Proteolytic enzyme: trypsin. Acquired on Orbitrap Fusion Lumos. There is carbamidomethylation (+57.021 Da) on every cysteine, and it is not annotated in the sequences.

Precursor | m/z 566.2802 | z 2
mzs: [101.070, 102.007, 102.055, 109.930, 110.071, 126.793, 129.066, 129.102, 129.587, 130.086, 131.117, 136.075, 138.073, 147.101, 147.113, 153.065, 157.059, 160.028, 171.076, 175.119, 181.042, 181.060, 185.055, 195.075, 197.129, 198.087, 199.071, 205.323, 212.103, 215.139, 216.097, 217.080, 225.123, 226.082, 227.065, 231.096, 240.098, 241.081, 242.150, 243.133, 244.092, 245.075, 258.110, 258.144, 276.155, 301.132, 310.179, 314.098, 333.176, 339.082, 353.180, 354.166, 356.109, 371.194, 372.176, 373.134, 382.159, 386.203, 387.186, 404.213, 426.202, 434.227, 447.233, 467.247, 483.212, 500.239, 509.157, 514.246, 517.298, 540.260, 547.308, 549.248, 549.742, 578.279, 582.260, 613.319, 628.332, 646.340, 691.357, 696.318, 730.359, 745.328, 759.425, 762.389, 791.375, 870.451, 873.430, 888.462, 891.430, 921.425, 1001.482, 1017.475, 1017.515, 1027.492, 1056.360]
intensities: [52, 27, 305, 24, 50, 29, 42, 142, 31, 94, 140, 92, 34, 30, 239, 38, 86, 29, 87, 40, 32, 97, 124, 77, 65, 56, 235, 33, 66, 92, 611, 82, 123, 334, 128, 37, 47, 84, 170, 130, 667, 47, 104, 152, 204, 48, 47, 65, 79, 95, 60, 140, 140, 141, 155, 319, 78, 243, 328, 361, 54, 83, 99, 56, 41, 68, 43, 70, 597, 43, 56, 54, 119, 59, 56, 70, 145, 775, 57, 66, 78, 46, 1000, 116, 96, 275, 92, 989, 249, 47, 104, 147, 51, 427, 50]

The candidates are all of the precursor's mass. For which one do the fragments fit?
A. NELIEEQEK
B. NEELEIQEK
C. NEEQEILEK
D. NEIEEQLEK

NEELEIQEK, option B. Count the b and y ions that match: 6 for A, 10 for B, 7 for C and 7 for D.

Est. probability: 0.99
Matched peaks:
147.113  y1
276.155  y2
404.213  y3
517.298  y4
646.340  y5
759.425  y6
888.462  y7
1017.515  y8
244.092  b2
373.134  b3
129.102  y1-H2O
130.086  y1-NH3
258.144  y2-H2O
386.203  y3-H2O
387.186  y3-NH3
628.332  y5-H2O
870.451  y7-H2O
226.082  b2-H2O
227.065  b2-NH3
356.109  b3-NH3
216.097  a2
215.139  int. EL-CO
225.123  int. EL-H2O
240.098  int. QE-H2O
242.150  int. IQ
243.133  int. EL
258.110  int. QE
353.180  int. EIQ-H2O
354.166  int. EEL-H2O
371.194  int. EIQ
372.176  int. EEL
101.070  imm Q
102.055  imm E